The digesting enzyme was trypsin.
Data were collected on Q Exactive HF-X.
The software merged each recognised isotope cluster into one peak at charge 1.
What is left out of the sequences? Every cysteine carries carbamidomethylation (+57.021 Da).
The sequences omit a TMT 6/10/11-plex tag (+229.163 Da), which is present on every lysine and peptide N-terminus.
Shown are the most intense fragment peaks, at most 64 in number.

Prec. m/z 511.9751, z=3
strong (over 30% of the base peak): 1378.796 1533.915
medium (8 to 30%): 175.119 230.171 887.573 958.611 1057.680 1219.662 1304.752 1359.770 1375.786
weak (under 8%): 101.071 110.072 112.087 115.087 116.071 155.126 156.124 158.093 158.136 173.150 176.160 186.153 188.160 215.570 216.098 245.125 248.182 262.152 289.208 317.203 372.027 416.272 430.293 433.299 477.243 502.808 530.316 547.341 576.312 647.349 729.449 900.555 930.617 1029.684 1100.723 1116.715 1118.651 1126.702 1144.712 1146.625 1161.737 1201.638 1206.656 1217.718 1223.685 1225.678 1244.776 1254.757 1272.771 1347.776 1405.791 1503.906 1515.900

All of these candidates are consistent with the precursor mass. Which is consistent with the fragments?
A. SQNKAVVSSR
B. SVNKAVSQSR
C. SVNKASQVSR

Candidate B: SVNKAVSQSR. The number of matched b and y ions is 5 for A, 16 for B and 13 for C.

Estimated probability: 99%
Fragment annotation: 101.071 imm Q, 112.087 imm R-NH3, 158.093 y(1)-NH3, 175.119 y(1), 230.171 tag ion, 245.125 y(2)-NH3, 262.152 y(2), 289.208 a(1), 317.203 b(1), 416.272 b(2), 477.243 y(4), 502.808 y(7)^2+, 530.316 b(3), 576.312 y(5), 647.349 y(6), 887.573 b(4), 930.617 a(5), 958.611 b(5), 1029.684 a(6), 1057.680 b(6), 1116.715 a(7), 1118.651 y(8), 1126.702 b(7)-H2O, 1144.712 b(7), 1217.718 y(9), 1244.776 a(8), 1254.757 b(8)-H2O, 1272.771 b(8), 1533.915 parent